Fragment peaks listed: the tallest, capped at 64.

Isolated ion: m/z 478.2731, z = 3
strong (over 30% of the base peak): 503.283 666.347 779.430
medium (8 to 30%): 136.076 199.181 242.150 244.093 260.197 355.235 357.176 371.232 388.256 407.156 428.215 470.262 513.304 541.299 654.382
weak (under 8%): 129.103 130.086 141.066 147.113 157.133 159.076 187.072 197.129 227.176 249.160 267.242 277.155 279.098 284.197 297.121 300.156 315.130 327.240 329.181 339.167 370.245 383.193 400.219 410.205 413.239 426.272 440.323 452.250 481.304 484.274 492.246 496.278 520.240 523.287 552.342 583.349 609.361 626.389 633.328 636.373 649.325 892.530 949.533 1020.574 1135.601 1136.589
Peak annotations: 147.113 (y1), 260.197 (y2), 388.256 (y3), 503.283 (y4), 666.347 (y5), 779.430 (y6), 949.533 (y8), 1020.574 (y9), 1135.601 (y10), 227.176 (b2), 413.239 (b4), 484.274 (b5), 541.299 (b6), 654.382 (b7), 129.103 (y1-H2O), 130.086 (y1-NH3), 370.245 (y3-H2O), 371.232 (y3-NH3), 649.325 (y5-NH3), 523.287 (b6-H2O), 636.373 (b7-H2O), 199.181 (a2), 513.304 (a6), 626.389 (a7), 159.076 (AD-CO internal), 187.072 (AD internal), 242.150 (QL internal), 244.093 (DQ internal), 249.160 (LY-CO internal), 277.155 (LY internal), 279.098 (YD internal), 284.197 (GLL internal), 300.156 (LAD internal), 315.130 (ADAG internal), 355.235 (AGLL internal), 357.176 (DQL internal), 407.156 (YDQ internal), 520.240 (LYDQ internal), 136.076 (immonium Y)
Shortlist:
#1 ILADAGLLYDQLK, weak
#2 LLADAGLLYDQLK, weak

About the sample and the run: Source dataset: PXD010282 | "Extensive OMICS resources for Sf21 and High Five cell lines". Species in the dataset: Spodoptera frugiperda and Trichoplusia ni. Experimental condition: strain: High Five; material: cells; extract: tryptic peptides, high pH reversed-phase prefractionated; method: MaxQuant Andromeda peak list, HCD FTMS. The sample was digested using trypsin. The software merged each recognised isotope cluster into one peak at charge 1.